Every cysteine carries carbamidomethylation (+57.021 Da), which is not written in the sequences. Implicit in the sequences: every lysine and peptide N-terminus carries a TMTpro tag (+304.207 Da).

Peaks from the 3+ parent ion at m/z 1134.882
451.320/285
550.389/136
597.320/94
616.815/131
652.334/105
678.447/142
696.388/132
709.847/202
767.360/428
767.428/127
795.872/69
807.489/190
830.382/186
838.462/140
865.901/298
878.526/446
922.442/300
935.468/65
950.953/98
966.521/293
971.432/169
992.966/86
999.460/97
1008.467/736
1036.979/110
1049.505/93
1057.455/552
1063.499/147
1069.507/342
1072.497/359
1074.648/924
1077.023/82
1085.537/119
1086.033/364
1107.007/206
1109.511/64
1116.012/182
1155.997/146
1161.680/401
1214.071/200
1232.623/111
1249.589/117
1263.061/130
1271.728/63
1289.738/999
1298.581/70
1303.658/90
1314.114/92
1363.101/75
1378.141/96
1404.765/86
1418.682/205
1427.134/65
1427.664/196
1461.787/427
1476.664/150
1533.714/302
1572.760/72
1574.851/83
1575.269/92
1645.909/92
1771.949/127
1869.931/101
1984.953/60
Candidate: YEVAAQHEADDGS[Phospho]ALGDGASPVAEQVK (99%)
Matched intensity: 86%; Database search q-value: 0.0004; From protein: Y+L amino acid transporter 1 (Slc7a7, Q9Z1K8); Location: 7-33; Taxon: Mus musculus; Order not fixed by the main ion series: Y1-E2, H7-E8, A14-L15, G18-A19, P21-V22
Marked peaks:
451.320/285 y1+
550.389/136 y2+
597.320/94 b2+
616.815/131 b8++
652.334/105 b9++
678.447/142 y3+
696.388/132 b3+
709.847/202 b10++
767.360/428 b11++
767.428/127 b4+
795.872/69 b12++
807.489/190 y4+
830.382/186 b13-H3PO4++
838.462/140 b5+
865.901/298 b14-H3PO4++
878.526/446 y5+
922.442/300 b15-H3PO4++
935.468/65 y16++
950.953/98 b16-H3PO4++
966.521/293 b6+
971.432/169 b15++
992.966/86 ?
999.460/97 ?
1008.467/736 b17-H3PO4++
1036.979/110 b18-H3PO4++
1049.505/93 ?
1057.455/552 b17++
1063.499/147 ?
1069.507/342 ?
1072.497/359 b19-H3PO4++
1074.648/924 y7+
1077.023/82 ?
1085.537/119 ?
1086.033/364 ?
1107.007/206 ?
1109.511/64 ?
1116.012/182 b20-H3PO4++
1155.997/146 b20-H2O++
1161.680/401 y8+
1214.071/200 b22-H3PO4++
1232.623/111 b8+
1249.589/117 b23-H3PO4++
1263.061/130 b22++
1271.728/63 y10-H2O+
1289.738/999 y10+
1298.581/70 b23++
1303.658/90 b9+
1314.114/92 b24-H3PO4++
1363.101/75 b24++
1378.141/96 b25-H3PO4++
1404.765/86 y11+
1418.682/205 b10+
1427.134/65 b25++
1427.664/196 b26-H3PO4++
1461.787/427 y12+
1476.664/150 b26++
1533.714/302 b11+
1572.760/72 ?
1574.851/83 ?
1575.269/92 ?
1645.909/92 y14+
1771.949/127 y16-H3PO4+
1869.931/101 y16+
1984.953/60 y17+

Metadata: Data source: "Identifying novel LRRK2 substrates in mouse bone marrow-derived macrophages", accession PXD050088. The sample analysed here came from Mus musculus. Sample details: material: bone marrow-derived macrophages. The protease used was trypsin. Mass spectrometer: Orbitrap Eclipse. Fragmentation method: CID.